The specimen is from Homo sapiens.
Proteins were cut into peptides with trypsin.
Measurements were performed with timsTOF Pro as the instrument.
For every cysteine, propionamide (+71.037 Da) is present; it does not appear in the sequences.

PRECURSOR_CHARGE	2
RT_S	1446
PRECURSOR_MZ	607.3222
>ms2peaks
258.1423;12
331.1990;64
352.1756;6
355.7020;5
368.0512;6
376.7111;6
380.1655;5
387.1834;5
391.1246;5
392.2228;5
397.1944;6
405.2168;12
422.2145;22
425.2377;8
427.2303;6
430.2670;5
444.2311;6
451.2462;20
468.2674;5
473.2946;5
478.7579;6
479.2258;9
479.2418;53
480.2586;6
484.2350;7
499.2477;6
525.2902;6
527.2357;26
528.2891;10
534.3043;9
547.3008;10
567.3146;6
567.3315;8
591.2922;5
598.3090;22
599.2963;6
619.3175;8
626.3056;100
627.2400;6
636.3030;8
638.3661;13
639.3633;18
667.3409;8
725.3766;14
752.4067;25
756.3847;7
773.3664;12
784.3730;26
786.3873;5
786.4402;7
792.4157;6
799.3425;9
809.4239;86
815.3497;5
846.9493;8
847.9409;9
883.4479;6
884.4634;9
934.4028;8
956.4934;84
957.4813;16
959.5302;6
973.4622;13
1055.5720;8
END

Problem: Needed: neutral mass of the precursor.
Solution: Multiplying (m/z − 1.00728) by 2 gives a neutral mass of 1212.630 Da.

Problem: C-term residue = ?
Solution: Lysine, K.

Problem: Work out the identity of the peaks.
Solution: 258.14: b3, 331.20: y3, 376.71: y8²⁺, 405.22: b4, 430.27: y4, 444.23: b5-H2O, 478.76: y10²⁺, 528.29: y11²⁺, 567.33: y5, 598.31: p-H2O²⁺, 638.37: y6, 752.41: y8, 756.38: a9, 784.37: b9, 792.42: y9-NH3, 809.42: y9, 883.45: b10, 956.49: y10, 1055.57: y11

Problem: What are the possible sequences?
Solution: SAVFGGGAHVPSK
Reliability: confident